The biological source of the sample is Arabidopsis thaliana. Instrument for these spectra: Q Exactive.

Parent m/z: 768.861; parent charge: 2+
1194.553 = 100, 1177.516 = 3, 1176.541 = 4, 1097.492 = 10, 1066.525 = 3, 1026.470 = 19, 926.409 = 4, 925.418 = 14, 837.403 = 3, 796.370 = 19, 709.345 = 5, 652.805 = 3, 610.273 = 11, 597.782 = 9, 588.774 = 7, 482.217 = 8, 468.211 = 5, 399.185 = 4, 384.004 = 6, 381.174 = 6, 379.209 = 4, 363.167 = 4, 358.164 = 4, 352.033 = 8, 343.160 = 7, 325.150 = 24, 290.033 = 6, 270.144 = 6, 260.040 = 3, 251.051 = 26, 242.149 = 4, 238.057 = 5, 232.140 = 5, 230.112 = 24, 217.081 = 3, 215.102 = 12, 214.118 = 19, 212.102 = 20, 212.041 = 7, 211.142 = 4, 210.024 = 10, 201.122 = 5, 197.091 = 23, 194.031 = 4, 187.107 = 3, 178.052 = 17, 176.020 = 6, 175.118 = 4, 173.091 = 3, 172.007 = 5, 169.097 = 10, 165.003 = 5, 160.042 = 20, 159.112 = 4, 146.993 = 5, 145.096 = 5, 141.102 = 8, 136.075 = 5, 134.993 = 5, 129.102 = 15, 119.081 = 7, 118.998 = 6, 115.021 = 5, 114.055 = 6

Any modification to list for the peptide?
Yes. Modification list: acetylation on the N-terminus.

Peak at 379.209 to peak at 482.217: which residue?
A gap of 103.008 fits cysteine (C), residue mass 103.009.

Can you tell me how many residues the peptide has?
Its length is 14 residues.

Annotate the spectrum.
175.118 y1, 232.140 y2, 379.209 y3, 482.217 y4, 610.273 y5, 709.345 y6, 796.370 y7, 925.418 y8, 1026.470 y9, 1097.492 y10, 1194.553 y11, 597.782 y11²⁺, 114.055 b1, 215.102 b2, 343.160 b3, 1176.541 y11-H2O, 1177.516 y11-NH3, 588.774 y11-H2O²⁺, 652.805 y12-H2O²⁺, 197.091 b2-H2O, 325.150 b3-H2O, 187.107 a2, 141.102 int(PA-CO), 145.096 int(AT-CO), 169.097 int(PA), 173.091 int(AT), 212.102 int(TQ-H2O), 217.081 int(ES), 230.112 int(TQ), 270.144 int(PAT), 399.185 int(PATE), 926.409 y8 13C

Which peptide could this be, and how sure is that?
(+42.01)-ATQPATESVQCFGR (99%)

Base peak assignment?
Peak m/z 1194.553 -> y11: the last 11 residues (PATESVQCFGR), charge 1+.

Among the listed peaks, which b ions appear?
b1, b2 and b3.

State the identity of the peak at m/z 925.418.
m/z 925.418 is due to y8, that is, the last 8 residues (ESVQCFGR), charge 1+.